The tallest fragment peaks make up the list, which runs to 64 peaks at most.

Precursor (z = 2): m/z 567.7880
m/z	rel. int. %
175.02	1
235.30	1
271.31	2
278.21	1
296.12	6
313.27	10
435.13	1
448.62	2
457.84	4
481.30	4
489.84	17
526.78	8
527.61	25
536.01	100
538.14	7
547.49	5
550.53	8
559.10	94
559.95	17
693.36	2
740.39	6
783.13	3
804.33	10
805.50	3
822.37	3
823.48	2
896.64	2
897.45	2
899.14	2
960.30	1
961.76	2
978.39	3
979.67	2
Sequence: RREEEM[Oxidation]IR
Assignment confidence: 99%
Modified residues: oxidation on M6
Molecular formula: C44H79N17O16S
Monoisotopic mass: 1133.5611 Da
Error: +0.3 ppm
Cleavages seen: 2 of 7
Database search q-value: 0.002
Protein match: Paraspeckle component 1 (PSPC1, Q8WXF1)
Species: Homo sapiens
Peak identities: 822.37: y6 | 978.39: y7 | 489.84: y7++ | 313.27: b2 | 804.33: y6-H2O | 296.12: b2-NH3 | 559.10: prec-H2O++ | 823.48: y6 isotope

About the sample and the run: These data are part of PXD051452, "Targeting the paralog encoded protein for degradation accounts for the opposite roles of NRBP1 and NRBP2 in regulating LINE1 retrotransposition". The sample was prepared from Homo sapiens. Experimental condition: strain: MCF-7; material: cells; extract: immunoprecipitate, in-gel trypsin digest. Peptides were produced with trypsin as the protease. Fragment tolerance: 0.5 m/z.